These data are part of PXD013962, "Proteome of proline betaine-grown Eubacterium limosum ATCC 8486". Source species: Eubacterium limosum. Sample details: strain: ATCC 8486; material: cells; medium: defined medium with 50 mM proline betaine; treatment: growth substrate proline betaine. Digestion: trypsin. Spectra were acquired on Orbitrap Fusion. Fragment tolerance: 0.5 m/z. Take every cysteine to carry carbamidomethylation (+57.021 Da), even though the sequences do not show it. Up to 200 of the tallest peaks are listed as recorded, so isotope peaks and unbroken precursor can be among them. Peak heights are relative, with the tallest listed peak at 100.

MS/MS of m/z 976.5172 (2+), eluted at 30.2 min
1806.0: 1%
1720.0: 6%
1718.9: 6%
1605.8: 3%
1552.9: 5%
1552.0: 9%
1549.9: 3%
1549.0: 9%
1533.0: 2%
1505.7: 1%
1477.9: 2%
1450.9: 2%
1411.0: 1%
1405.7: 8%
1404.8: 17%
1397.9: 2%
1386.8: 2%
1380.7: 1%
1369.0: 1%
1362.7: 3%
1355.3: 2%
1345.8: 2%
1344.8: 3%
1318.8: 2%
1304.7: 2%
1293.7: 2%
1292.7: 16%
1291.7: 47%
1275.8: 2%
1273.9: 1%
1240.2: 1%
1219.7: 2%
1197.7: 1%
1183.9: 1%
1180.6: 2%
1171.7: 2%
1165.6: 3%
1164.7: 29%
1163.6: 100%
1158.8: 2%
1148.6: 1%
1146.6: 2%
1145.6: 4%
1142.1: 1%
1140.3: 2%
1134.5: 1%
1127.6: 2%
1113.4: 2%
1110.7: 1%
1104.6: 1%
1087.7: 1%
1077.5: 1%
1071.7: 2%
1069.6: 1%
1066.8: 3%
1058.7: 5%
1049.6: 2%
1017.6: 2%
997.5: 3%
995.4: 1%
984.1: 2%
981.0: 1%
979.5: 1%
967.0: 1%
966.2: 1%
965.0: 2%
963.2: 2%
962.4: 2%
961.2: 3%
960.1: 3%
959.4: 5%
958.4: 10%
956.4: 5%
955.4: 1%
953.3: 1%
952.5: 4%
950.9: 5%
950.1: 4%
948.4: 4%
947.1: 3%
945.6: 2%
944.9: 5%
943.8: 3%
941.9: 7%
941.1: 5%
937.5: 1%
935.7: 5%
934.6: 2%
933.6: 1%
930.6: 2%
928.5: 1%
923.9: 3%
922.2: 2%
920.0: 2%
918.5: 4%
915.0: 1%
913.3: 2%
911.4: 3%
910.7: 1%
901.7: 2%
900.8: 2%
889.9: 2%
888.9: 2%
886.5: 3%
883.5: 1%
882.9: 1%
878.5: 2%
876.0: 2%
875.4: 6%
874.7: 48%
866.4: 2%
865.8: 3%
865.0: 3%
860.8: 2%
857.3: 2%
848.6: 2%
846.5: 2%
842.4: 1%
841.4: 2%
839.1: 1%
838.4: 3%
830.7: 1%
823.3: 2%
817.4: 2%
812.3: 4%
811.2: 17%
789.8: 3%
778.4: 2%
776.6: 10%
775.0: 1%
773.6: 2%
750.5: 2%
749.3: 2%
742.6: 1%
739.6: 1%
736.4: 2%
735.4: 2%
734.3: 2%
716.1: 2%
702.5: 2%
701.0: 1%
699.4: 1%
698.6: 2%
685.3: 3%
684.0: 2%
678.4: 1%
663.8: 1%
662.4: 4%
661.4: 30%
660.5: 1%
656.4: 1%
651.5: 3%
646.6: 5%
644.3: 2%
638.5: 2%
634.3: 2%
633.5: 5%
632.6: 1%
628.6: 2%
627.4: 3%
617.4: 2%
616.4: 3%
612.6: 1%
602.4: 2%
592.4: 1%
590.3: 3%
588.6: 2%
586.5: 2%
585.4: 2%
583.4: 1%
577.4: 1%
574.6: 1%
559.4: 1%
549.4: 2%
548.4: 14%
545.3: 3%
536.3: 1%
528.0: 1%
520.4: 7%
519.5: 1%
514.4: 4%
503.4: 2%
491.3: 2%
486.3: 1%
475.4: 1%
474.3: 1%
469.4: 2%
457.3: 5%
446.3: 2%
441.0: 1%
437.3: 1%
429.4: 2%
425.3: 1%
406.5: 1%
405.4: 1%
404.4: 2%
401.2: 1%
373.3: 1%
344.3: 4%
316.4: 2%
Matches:
1. GFPVFIKPSNMGSSVGISK (0.99)
Mods: none; Chemical formula: C89H142N22O25S; Backbone bonds with an ion: 11 of 18; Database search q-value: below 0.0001; From protein: D-alanine--D-alanine ligase (ddl, A0A6N2Z8H5); Taxon: Eubacterium limosum; Neutral mass: 1951.020 Da; Residues the ladder does not order: G1-F2, P3-V4, S9-S13, S18-K19
Peak annotations:
- y(4), 404.4
- y(5), 503.4
- a(5), 520.4
- b(5), 548.4
- b(5) isotope, 549.4
- y(6), 590.3
- a(6), 633.5
- b(6), 661.4
- b(6) isotope, 662.4
- y(15)^2+, 776.6
- y(17)^2+, 874.7
- b(8), 886.5
- a(9), 945.6
- y(11)-NH3, 1049.6
- y(12)-H2O, 1145.6
- y(12), 1163.6
- y(12) isotope, 1164.7
- y(13), 1291.7
- y(13) isotope, 1292.7
- b(13)-H2O, 1344.8
- b(13)-H2O isotope, 1345.8
- b(13), 1362.7
- y(14)-H2O, 1386.8
- y(14), 1404.8
- y(14) isotope, 1405.7
- b(15), 1549.0
- b(15) isotope, 1549.9
- y(15), 1552.0
- y(15) isotope, 1552.9
- b(16), 1605.8
- b(17), 1718.9
- b(17) isotope, 1720.0